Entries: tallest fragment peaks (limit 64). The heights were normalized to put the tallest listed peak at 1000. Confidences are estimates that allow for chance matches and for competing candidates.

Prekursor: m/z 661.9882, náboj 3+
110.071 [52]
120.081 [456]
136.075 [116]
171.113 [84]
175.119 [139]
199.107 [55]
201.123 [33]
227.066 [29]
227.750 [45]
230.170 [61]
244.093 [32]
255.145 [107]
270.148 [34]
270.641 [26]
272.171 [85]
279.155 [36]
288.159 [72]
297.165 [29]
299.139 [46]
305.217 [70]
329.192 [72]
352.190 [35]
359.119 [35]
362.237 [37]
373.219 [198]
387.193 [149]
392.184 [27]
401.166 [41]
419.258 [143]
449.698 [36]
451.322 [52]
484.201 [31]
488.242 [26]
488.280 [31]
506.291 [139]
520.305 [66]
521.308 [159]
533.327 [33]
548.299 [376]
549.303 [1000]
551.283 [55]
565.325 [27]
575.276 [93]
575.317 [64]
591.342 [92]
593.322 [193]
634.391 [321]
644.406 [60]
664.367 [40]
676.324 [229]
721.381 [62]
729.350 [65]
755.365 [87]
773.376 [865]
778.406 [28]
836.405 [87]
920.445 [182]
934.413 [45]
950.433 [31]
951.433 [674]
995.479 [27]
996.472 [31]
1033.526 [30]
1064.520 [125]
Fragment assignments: 175.119 y1 | 272.171 y2 | 373.219 y3 | 488.242 y4 | 575.276 y5 | 676.324 y6 | 773.376 y7 | 387.193 y7 2+ | 920.445 y8 | 1033.526 y9 | 419.258 b1 | 506.291 b2 | 593.322 b3 | 721.381 b4 | 836.405 b5 | 951.433 b6 | 1064.520 b7 | 255.145 y2-NH3 | 755.365 y7-H2O | 488.280 b2-H2O | 575.317 b3-H2O | 934.413 b6-NH3 | 565.325 a3 | 171.113 int PT-CO | 199.107 int PT | 244.093 int QD | 359.119 int QDD | 401.166 int PTSD | 120.081 F immonium | 305.217 intact tag
Top hit: [+304.2071]-NSSQDDLFPTSDTPR
Match confidence: confident, 99%
PTMs: a TMTpro tag on the N-terminus | Mass error: -3.9 ppm | Matched intensity: 58% | Cleavages seen: 14 of 14 | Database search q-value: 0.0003 | Measured neutral mass: 1982.943 Da | Order not shown by the fragments: none

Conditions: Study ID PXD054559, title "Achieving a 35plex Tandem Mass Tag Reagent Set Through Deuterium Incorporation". organism=Homo sapiens. Digestion protease: trypsin. Fragment ions were generated by HCD.